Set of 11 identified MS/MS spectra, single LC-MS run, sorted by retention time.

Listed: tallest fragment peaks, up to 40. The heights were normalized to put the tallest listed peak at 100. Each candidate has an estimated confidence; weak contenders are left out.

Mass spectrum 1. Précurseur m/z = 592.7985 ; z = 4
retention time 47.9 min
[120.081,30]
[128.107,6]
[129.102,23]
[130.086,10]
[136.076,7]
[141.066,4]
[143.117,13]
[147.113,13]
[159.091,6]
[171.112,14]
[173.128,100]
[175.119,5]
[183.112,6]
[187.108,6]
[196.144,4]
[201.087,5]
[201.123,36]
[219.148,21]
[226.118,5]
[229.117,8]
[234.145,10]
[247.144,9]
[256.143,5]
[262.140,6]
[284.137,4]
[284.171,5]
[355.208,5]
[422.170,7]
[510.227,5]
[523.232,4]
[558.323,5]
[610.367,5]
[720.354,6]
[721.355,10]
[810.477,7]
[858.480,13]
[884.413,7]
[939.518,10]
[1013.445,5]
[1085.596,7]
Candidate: SLVSGLDHC[+57.0215]NEAGGLSGRPVQSK 90%
Modified residues: carbamidomethylation on C9
Precursor mass error: +2.0 ppm
Share of listed intensity explained: 59%
Protein: Dihydroorotate dehydrogenase (quinone) (pyrD, B4EVC3)
Fragment annotation:
- 173.13: a2
- 201.12: b2
- 129.10: y1-H2O
- 171.11: int(GL)
- 147.11: y1
- 143.12: int(GL-CO)
- 858.48: y8
- 234.15: y2
- 130.09: y1-NH3
- 229.12: int(LD)
- 1085.60: y11
- 187.11: int(VS)
- 183.11: b2-H2O
- 558.32: y5
- 201.09: int(EA)
Another precursor seems to contribute: FVETVAALAHK, 2+, precursor 593.34. Ions: b2 247.14, y2 284.17, y3 355.21, y6 610.37, y8 810.48, y9 939.52

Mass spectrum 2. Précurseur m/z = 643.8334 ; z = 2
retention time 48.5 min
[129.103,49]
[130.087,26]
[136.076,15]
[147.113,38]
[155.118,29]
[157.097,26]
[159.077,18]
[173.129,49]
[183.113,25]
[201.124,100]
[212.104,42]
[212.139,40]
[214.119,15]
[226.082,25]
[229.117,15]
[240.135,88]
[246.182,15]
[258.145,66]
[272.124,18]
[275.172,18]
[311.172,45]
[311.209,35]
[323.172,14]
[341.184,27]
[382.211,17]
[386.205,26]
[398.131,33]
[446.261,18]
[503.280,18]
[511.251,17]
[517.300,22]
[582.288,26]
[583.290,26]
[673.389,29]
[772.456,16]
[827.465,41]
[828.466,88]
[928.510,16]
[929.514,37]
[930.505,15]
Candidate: ENGDVVGIVEQK 90%
Modified residues: none
Precursor mass error: +0.7 ppm
Share of listed intensity explained: 28%
Protein: Bifunctional protein GlmU (glmU, B4F0E9)
Fragment annotation:
- 258.15: y2-NH3
- 129.10: y1-H2O
- 147.11: y1
- 398.13: b4-H2O
- 673.39: y6
- 130.09: y1-NH3
- 386.21: y3-H2O
- 226.08: b2-H2O
- 503.28: y4
- 275.17: y2
- 272.12: int(GDV)
- 772.46: y7
Another precursor seems to contribute: VGTVTPNVAEAVK, 2+, precursor 642.86. Ions: b2 157.10, y2 246.18, y4 446.26, y5 517.30, y8 827.47, y9 928.51

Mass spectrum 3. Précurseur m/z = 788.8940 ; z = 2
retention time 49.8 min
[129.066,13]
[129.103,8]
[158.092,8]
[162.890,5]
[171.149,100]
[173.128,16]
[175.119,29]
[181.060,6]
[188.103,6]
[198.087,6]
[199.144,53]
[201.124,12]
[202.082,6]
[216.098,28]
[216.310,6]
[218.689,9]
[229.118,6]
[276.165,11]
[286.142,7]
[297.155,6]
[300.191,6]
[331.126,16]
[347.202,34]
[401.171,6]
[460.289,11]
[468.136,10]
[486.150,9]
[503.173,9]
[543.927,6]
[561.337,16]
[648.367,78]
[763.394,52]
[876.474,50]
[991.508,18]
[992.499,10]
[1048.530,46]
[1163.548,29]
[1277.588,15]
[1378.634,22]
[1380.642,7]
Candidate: VVTNDGDLDSTIATR 99%
Modified residues: none
Precursor mass error: -0.4 ppm
Share of listed intensity explained: 85%
Protein: Flagellar assembly protein FliH (fliH, B4EYL7)
Fragment annotation:
- 171.15: a2
- 648.37: y6
- 199.14: b2
- 763.39: y7
- 876.47: y8
- 1048.53: y10
- 347.20: y3
- 175.12: y1
- 1163.55: y11
- 216.10: int(TN)
- 1378.63: y13
- 991.51: y9
- 331.13: int(TND)
- 561.34: y5
- 173.13: int(VT-CO)
- 1277.59: y12
- 201.12: int(VT)
- 460.29: y4
- 276.17: y2
- 158.09: y1-NH3
- 286.14: int(GDL)
- 300.19: b3
- 198.09: int(TN-H2O)
- 188.10: int(TN-CO)
- 229.12: int(DL)

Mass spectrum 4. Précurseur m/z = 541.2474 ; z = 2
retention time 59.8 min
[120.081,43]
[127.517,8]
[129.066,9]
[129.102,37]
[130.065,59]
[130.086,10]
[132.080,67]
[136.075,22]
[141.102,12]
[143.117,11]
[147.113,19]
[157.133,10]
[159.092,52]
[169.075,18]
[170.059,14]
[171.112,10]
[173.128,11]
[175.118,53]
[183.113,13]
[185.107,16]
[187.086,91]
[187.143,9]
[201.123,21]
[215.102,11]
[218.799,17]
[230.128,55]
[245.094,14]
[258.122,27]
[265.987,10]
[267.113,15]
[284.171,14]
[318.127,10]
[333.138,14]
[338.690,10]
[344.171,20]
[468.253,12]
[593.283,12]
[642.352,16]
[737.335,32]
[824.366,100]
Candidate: AWSSGTMWR 95%
Modified residues: none
Precursor mass error: -0.8 ppm
Share of listed intensity explained: 36%
Protein: hydrogenase (acceptor) (hybC, B4F2X0)
Fragment annotation:
- 824.37: y7
- 230.13: a2
- 175.12: y1
- 159.09: Imm-W
- 737.34: y6
- 258.12: b2
- 344.17: y2-NH3
- 333.14: int(SSGT)
- 593.28: y4

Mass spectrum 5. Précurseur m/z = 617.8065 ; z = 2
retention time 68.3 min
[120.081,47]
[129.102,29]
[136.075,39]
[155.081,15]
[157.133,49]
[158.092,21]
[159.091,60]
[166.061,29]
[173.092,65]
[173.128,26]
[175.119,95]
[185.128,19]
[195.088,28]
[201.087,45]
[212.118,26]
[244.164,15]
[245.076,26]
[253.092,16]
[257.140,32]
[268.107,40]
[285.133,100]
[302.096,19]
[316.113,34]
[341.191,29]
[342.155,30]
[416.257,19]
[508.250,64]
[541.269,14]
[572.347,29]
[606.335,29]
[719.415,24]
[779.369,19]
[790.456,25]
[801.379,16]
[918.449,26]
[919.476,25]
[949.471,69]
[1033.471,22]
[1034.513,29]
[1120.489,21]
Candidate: AEDEAINVFAR 95%
Modified residues: none
Precursor mass error: -0.4 ppm
Share of listed intensity explained: 28%
Protein: Transcription accessory protein (tex, B4EZJ1)
Fragment annotation:
- 175.12: y1
- 173.09: a2
- 120.08: Imm-F
- 201.09: b2
- 316.11: b3
- 606.34: y5
- 790.46: y7
- 719.42: y6
- 158.09: y1-NH3
Another precursor seems to contribute: FHGLGVDAFDR, 2+, precursor 617.31. Ions: b2 285.13, b3 342.16, y4 508.25, y7 779.37, y9 949.47

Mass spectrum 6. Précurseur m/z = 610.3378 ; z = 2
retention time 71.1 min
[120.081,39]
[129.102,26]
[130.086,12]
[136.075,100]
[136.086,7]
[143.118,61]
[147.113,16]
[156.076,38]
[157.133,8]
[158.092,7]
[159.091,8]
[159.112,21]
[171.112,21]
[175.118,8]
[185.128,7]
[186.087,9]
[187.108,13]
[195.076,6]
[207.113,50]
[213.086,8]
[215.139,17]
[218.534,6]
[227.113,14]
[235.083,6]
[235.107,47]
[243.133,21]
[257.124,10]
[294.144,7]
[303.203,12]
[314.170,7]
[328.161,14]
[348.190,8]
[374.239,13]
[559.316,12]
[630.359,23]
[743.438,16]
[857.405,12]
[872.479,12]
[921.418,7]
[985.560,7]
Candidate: YALEIANAAGVK 99%
Modified residues: none
Precursor mass error: +0.2 ppm
Share of listed intensity explained: 62%
Protein: O-antigen chain length determinant (wzz, B4F1Q0)
Fragment annotation:
- 136.08: Imm-Y
- 207.11: a2
- 235.11: b2
- 129.10: y1-H2O
- 630.36: y7
- 243.13: int(LE)
- 215.14: int(LE-CO)
- 147.11: y1
- 743.44: y8
- 328.16: int(ANAA)
- 374.24: y4
- 130.09: y1-NH3
- 559.32: y6
- 872.48: y9
- 303.20: y3
- 257.12: int(ANA)
- 186.09: int(AN)
- 348.19: b3
- 157.13: int(AL-CO)
- 185.13: int(AL)
- 985.56: y10
- 158.09: int(AN-CO)
- 314.17: int(ALE)

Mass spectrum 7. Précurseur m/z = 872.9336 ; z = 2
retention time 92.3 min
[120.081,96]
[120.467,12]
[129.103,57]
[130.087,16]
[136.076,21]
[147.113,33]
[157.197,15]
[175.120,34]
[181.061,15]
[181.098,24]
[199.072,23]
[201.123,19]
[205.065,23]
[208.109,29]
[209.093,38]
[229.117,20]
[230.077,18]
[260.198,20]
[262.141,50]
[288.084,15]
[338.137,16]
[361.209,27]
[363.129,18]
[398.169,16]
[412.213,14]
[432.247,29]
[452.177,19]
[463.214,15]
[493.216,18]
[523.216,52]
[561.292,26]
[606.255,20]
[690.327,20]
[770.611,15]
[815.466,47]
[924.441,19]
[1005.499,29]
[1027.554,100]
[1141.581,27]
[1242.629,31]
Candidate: QPENATVTTLEEAVDK 90%
Modified residues: none
Precursor mass error: -0.0 ppm
Share of listed intensity explained: 38%
Protein: Carbamoyl phosphate synthase large chain (carB, B4F2U1)
Fragment annotation:
- 129.10: y1-H2O
- 523.22: b5-NH3
- 262.14: y2
- 209.09: b2-NH3
- 147.11: y1
- 208.11: b2-H2O
- 432.25: y4
- 361.21: y3
- 561.29: y5
- 690.33: y6
- 924.44: b9-H2O
- 452.18: b4-NH3
- 130.09: y1-NH3
- 338.14: b3-NH3

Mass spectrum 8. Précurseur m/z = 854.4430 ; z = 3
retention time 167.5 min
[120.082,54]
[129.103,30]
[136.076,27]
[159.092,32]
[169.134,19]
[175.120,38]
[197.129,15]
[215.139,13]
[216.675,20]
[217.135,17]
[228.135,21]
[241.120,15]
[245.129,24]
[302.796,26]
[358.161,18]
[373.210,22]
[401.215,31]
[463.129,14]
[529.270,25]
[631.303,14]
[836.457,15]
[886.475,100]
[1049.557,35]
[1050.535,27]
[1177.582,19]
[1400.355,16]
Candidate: VMGNQTLLDELAVQYPFIQPER 90%
Modified residues: none
Precursor mass error: +3.0 ppm
Share of listed intensity explained: 64%
Protein: UDP-N-acetylglucosamine 2-epimerase (rffE, B4F1V9)
Fragment annotation:
- 886.48: y7
- 120.08: Imm-F
- 175.12: y1
- 1049.56: y8
- 401.22: y3
- 136.08: Imm-Y
- 529.27: y4
- 245.13: int(PF)
- 228.14: int(VQ)
- 1177.58: y9
- 358.16: int(LDE)
- 217.14: int(PF-CO)
- 197.13: int(TL-H2O)
- 215.14: int(TL)

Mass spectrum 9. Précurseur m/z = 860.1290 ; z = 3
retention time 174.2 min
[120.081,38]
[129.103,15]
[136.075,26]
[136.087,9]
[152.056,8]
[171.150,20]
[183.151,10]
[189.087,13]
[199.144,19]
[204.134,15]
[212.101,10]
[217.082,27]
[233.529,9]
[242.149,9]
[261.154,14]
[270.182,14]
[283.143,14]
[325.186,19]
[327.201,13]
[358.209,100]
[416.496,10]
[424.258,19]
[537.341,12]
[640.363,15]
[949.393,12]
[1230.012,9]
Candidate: VVAELQLPINVIGVLAGC[+57.0215]ENMPGGK 90%
Modified residues: carbamidomethylation on C18
Precursor mass error: -0.3 ppm
Share of listed intensity explained: 64%
Protein: Probable cytosol aminopeptidase (pepA, B4F2N1)
Fragment annotation:
- 358.21: y4
- 171.15: a2
- 424.26: int(PINV)
- 199.14: b2
- 325.19: int(PIN)
- 129.10: y1-H2O
- 640.36: b6
- 204.13: y2
- 270.18: b3
- 261.15: y3
- 327.20: int(INV)
- 537.34: int(PINVI)
- 949.39: y9
- 212.10: int(PGG)
- 242.15: int(LQ)

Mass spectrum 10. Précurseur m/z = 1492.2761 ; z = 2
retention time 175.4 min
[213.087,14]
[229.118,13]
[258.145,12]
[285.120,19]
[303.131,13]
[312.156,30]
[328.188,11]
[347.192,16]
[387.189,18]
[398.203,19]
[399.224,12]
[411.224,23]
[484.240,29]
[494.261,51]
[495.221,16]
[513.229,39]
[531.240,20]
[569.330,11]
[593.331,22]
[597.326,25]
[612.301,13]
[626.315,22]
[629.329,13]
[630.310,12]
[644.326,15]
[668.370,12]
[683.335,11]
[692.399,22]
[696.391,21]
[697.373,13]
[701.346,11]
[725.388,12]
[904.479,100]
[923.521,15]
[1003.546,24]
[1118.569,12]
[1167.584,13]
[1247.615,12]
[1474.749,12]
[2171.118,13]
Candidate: GSGTIDIVAPLSGEIVNIEDVPDVVFAEK 90%
Modified residues: none
Precursor mass error: -2.0 ppm
Share of listed intensity explained: 80%
Protein: PTS system glucose-specific EIIA component (crr, B4EZR8)
Fragment annotation:
- 904.48: y8
- 494.26: y4
- 513.23: b6-H2O
- 312.16: int(DVP)
- 484.24: int(PLSGE)
- 597.33: int(PLSGEI)
- 1003.55: y9
- 411.22: int(VPDV)
- 593.33: y5
- 626.32: b7-H2O
- 692.40: y6
- 531.24: b6
- 285.12: b4-H2O
- 398.20: b5-H2O
- 387.19: int(GTID)
- 347.19: y3
- 644.33: b7
- 213.09: int(PD)
- 229.12: int(ID)
- 303.13: b4
- 629.33: int(PDVVFA)
- 258.15: y2-H2O
- 1247.62: y11
- 1474.75: y13
- 725.39: b8-H2O
- 399.22: int(DIVA)
- 1118.57: y10
- 328.19: int(DIV)

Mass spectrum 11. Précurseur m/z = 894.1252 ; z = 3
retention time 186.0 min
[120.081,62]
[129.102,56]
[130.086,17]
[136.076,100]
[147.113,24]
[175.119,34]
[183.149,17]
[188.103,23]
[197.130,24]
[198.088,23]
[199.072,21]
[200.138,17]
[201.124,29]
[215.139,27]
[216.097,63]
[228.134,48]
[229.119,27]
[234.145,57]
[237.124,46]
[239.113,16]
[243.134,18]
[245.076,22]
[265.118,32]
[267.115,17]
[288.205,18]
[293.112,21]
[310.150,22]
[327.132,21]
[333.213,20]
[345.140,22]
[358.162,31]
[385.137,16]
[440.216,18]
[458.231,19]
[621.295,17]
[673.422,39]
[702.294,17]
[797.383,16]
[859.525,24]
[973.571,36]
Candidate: NTELEDLITYEGTDLNSVLNLVSK 90%
Modified residues: none
Precursor mass error: +1.8 ppm
Share of listed intensity explained: 78%
Protein: LysR-family transcriptional regulator (leuO, B4F123)
Fragment annotation:
- 136.08: Imm-Y
- 216.10: b2
- 234.15: y2
- 129.10: y1-H2O
- 228.13: int(LN)
- 237.12: int(TY-CO)
- 673.42: y6
- 973.57: y9
- 265.12: int(TY)
- 358.16: int(LED)
- 201.12: int(DL-CO)
- 229.12: int(DL)
- 215.14: y4-NH3++
- 147.11: y1
- 859.53: y8
- 198.09: b2-H2O
- 188.10: a2
- 345.14: b3
- 245.08: int(ED)
- 327.13: b3-H2O
- 199.07: b2-NH3
- 293.11: int(YE)
- 333.21: y3
- 458.23: b4
- 440.22: b4-H2O
- 243.13: int(EL)
- 200.14: int(LN-CO)
- 702.29: b6
- 130.09: y1-NH3

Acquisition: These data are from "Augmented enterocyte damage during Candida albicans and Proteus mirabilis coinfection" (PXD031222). The study's record names Candida albicans and Proteus mirabilis HI4320. Conditions of this sample: strain: HI4320; medium: KBM cell culture medium; treatment: none (unconditioned medium); time: 5 h. The proteins underwent trypsin digestion. Measured on Q Exactive HF.